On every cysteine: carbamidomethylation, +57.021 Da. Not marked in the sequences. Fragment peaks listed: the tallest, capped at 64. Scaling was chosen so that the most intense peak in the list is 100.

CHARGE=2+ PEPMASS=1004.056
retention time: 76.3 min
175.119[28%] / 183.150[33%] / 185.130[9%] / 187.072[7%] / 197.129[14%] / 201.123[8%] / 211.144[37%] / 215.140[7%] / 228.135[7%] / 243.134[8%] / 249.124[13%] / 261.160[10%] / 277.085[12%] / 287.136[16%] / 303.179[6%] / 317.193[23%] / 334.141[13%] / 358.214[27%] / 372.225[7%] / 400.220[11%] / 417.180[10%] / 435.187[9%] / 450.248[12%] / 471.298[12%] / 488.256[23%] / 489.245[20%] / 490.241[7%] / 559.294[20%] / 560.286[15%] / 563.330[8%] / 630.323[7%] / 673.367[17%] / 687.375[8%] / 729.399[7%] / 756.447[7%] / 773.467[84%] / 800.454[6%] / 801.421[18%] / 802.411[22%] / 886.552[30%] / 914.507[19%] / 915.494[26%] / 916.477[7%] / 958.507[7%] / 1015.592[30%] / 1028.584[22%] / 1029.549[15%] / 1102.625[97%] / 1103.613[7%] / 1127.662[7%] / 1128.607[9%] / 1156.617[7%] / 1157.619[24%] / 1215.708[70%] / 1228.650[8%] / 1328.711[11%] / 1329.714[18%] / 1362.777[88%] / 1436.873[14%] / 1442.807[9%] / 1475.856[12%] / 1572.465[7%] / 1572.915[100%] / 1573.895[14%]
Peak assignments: 175.119 = y1 +R | 303.179 = y2 +Q | 450.248 = y3 +F | 563.330 = y4 +L | 773.467 = y6 +PL | 886.552 = y7 +I | 1015.592 = y8 +E | 1102.625 = y9 +S | 1215.708 = y10 +L | 1362.777 = y11 +F | 1475.856 = y12 +I | 1572.915 = y13 +P | 187.072 = b2 +AD | 334.141 = b3 +F | 435.187 = b4 +T | 756.447 = y6-NH3 | 417.180 = b4-H2O | 183.150 = internal-PI-CO | 201.123 = internal-LS | 211.144 = internal-PI | 215.140 = internal-EI-CO | 243.134 = internal-EI | 249.124 = internal-FT | 261.160 = internal-IF | 358.214 = internal-PIF | 471.298 = internal-PIFL | 687.375 = internal-PIFLSE
Proposed peptides:
1. ADFTPIFLSEIPLLFQR [very strong]
PTMs: none
Elemental formula: C97H147N21O25
Share of listed intensity explained: 61%
Bond coverage: 14 of 16
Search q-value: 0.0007
Measured neutral mass: 2006.097 Da

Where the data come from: The sample: organism: Colpophyllia natans; material: coral nubbin (tissue with skeleton). Enzymatic digestion was performed using trypsin. Note that the instrument was Orbitrap Fusion Lumos.